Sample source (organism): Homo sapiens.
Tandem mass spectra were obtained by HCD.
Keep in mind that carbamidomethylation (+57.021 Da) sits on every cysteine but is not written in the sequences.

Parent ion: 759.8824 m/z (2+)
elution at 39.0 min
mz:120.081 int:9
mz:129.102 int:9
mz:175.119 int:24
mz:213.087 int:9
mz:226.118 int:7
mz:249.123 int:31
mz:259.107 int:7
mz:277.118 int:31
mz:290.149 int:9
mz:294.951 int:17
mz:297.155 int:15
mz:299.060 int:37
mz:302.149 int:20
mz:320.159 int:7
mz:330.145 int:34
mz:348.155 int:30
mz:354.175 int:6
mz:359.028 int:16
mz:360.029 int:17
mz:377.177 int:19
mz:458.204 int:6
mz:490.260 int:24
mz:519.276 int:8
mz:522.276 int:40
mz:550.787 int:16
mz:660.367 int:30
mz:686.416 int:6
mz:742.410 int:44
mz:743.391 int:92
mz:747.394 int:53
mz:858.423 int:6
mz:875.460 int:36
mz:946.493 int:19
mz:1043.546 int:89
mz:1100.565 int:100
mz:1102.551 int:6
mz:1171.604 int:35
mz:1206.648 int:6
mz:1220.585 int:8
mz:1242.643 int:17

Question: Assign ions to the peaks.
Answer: 1100.57 (y11); 1043.55 (y10); 747.39 (y7); 522.28 (y10^2); 875.46 (y8); 1171.60 (y12); 330.15 (b3-H2O); 249.12 (a2); 277.12 (b2); 660.37 (y6); 348.16 (b3); 175.12 (y1); 490.26 (y4); 946.49 (y9); 377.18 (y3); 1242.64 (y13); 550.79 (y11^2); 297.16 (internal PAQ); 120.08 (imm F); 290.15 (y2); 320.16 (a3); 259.11 (b2-H2O); 226.12 (internal AGP); 354.18 (internal GPAQ); 858.42 (y8-NH3); 458.20 (b5-H2O)

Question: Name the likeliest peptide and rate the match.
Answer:
1) EFAAGPAQSGILSDR (prob. 99%)